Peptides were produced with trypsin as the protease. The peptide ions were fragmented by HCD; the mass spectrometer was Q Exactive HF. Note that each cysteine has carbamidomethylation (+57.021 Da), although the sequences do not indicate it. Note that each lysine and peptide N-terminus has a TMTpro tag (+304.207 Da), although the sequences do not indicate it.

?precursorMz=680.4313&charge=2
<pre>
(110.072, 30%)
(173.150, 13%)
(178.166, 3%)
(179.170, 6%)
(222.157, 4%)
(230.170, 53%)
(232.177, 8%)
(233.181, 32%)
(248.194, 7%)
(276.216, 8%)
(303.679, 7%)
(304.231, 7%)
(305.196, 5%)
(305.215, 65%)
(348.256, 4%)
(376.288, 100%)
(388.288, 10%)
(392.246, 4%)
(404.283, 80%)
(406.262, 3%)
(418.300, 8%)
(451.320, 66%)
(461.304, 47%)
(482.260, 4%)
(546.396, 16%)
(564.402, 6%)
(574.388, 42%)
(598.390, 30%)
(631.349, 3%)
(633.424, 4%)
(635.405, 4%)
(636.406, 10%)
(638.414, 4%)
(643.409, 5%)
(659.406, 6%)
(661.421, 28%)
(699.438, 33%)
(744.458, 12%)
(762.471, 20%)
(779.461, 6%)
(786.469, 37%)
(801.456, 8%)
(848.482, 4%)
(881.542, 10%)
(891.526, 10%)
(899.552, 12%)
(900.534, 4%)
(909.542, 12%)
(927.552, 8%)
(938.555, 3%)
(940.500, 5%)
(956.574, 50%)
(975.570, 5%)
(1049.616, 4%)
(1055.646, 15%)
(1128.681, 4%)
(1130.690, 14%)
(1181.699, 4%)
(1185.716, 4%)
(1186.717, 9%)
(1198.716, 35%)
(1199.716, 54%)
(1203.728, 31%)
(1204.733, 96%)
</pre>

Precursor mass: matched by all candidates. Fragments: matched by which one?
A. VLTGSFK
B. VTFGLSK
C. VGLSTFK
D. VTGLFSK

Option C: VGLSTFK. Per candidate, the matched b and y ions number 6 for A, 4 for B, 12 for C and 4 for D.

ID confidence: 0.99
Ions assigned:
305.215	intact tag
376.288	a1+
404.283	b1+
451.320	y1+
461.304	b2+
546.396	a3+
574.388	b3+
598.390	y2+
633.424	a4+
643.409	b4-H2O+
661.421	b4+
699.438	y3+
744.458	b5-H2O+
762.471	b5+
786.469	y4+
881.542	y5-H2O+
891.526	b6-H2O+
899.552	y5+
909.542	b6+
956.574	y6+